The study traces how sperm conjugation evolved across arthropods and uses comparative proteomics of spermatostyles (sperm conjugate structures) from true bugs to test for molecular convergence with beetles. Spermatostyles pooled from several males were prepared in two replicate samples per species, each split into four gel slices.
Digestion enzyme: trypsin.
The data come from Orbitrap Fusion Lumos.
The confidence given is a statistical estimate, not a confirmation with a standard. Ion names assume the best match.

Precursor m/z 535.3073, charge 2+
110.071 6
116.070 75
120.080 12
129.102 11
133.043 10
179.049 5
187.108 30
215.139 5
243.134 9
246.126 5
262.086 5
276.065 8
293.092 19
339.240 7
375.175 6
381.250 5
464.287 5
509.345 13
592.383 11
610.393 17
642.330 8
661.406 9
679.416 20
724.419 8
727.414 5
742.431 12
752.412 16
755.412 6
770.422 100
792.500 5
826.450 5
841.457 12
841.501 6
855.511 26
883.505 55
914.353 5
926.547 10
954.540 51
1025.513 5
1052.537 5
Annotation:
116.070	y_1 +P
187.108	y_2 +A
339.240	b_3 +KPI
509.345	b_5 +GL
610.393	b_6 +T
770.422	b_7 +C[Carbamidomethyl]
883.505	b_8 +I
954.540	b_9 +A
826.450	y_8-18
592.383	b_6-18
752.412	b_7-18
742.431	a_7
855.511	a_8
926.547	a_9
215.139	internal-LT
262.086	internal-TC[Carbamidomethyl]
381.250	internal-PIGL
642.330	internal-PIGLTC[Carbamidomethyl]
133.043	imm(C(cam))
Candidate sequences:
1. KPIGLTC[Carbamidomethyl]IAP: 0.99
Modifications: carbamidomethylation on C7; Elemental formula: C48H84N12O13S; Calculated mass: 1068.6002 Da; Error: -0.1 ppm; Matched intensity: 73%; Bond coverage: 6 of 9; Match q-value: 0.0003; Observed mass: 1068.600 Da; Specificity: one end was not made by the enzyme; Order not fixed by the main ion series: K1-I3, G4-L5